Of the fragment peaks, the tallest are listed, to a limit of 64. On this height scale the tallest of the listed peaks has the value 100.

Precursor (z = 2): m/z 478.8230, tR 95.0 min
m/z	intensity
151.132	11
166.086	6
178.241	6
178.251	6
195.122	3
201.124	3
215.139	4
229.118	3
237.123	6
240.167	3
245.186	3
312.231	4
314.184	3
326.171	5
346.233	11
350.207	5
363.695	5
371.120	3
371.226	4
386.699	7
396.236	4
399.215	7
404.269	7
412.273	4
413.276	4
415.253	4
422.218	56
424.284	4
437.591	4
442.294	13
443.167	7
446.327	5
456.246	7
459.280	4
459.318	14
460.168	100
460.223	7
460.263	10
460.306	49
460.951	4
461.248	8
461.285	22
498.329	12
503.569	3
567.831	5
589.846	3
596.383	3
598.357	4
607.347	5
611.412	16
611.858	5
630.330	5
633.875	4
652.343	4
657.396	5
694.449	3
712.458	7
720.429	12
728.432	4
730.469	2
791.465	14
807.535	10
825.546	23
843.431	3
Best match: LSAIILTLL
Confidence in the match: 25%
Runners-up: ILLGTITLI, probability 20%; TLAVILTLL, probability 20%; LLSAILTLL, probability 15%
Precursor neutral mass: 955.631 Da
Fragment ions for the first candidate: {"201.124": "b2", "245.186": "y2", "346.233": "y3", "459.318": "y4", "498.329": "b5", "611.412": "b6", "694.449": "b7-H2O", "712.458": "b7", "807.535": "b8-H2O", "825.546": "b8"}

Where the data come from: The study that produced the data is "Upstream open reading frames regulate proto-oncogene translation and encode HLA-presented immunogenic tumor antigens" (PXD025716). Species: Homo sapiens. Sample details: material: CD34-enriched hematopoietic progenitor cells from mobilized blood; clinical group: benign (no hematological malignancy); extract: HLA class I peptides (W6/32 immunoaffinity); method: nano-LC-MS/MS, Orbitrap Fusion Lumos, CID, positive. Note that the peptides were measured with no protease digestion. The fragments were produced by CID.